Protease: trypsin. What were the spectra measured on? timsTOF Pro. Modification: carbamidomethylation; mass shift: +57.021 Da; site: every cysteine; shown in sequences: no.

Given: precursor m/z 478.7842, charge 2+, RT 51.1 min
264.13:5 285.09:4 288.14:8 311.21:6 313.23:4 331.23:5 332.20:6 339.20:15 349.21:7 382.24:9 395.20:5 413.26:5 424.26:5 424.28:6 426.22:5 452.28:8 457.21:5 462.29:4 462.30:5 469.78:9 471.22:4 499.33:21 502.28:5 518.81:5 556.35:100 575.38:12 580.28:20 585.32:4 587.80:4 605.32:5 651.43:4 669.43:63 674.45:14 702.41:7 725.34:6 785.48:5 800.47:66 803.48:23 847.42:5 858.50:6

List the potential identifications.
{"GVMLGPALAK": "99%"}

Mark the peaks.
b(3) 288.14; p-H2O^2 469.78; y(5) 499.33; y(6) 556.35; y(7) 669.43; y(8) 800.47

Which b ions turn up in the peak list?
b3.

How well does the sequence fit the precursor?
Compared with the calculated m/z (478.7835), the error amounts to +1.4 ppm.

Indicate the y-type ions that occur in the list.
y5, y6, y7 and y8.

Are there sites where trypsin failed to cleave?
Zero missed sites.